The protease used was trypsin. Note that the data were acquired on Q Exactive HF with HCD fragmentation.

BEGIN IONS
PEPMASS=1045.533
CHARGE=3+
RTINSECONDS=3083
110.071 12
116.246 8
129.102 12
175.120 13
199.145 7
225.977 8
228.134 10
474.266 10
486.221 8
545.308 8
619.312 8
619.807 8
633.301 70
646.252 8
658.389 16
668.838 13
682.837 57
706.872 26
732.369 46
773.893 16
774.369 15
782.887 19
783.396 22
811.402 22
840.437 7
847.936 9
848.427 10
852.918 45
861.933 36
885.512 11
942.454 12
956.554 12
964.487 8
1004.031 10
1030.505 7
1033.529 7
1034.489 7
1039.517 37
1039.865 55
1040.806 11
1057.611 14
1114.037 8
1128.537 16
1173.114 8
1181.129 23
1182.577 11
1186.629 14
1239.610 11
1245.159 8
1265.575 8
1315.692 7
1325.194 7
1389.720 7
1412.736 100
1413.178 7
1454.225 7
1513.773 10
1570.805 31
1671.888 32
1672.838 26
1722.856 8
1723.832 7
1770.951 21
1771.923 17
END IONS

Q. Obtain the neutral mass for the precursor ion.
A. That works out to 3133.577 Da: (m/z − 1.00728) × 3.

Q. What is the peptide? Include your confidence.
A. {"GAVEEC(cam)KPTGVHVVTGTPEETANILAGLER": 0.99}

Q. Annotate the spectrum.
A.
imm. H: 110.071
y1: 175.120
internal VV: 199.145
b3: 228.134
y4: 474.266
b5: 486.221
y5: 545.308
b12^2+: 633.301
b6: 646.252
y6: 658.389
b13^2+: 682.837
y13^2+: 706.872
b14^2+: 732.369
b15-H2O^2+: 773.893
b15-NH3^2+: 774.369
b15^2+: 782.887
b15^2+ 13C: 783.396
b16^2+: 811.402
b17-H2O^2+: 852.918
b17^2+: 861.933
y8: 885.512
y9: 956.554
y19^2+: 1004.031
b20-H2O^2+: 1030.505
b20^2+: 1039.517
prec-NH3^3+: 1039.865
y10: 1057.611
b11: 1128.537
y23^2+: 1181.129
b23^2+: 1182.577
y11: 1186.629
y24^2+: 1245.159
b12: 1265.575
y12: 1315.692
y25^2+: 1325.194
y26^2+: 1389.720
y13: 1412.736
y27^2+: 1454.225
y14: 1513.773
y15: 1570.805
y16: 1671.888
b17: 1722.856
y17: 1770.951

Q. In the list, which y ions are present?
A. y1, y4, y5, y6, y8, y9, y10, y11, y12, y13, y14, y15, y16, y17, y19, y23, y24, y25, y26 and y27.

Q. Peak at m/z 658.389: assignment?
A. For m/z 658.389, the assignment is y6: the last 6 residues (LAGLER), charge 1+.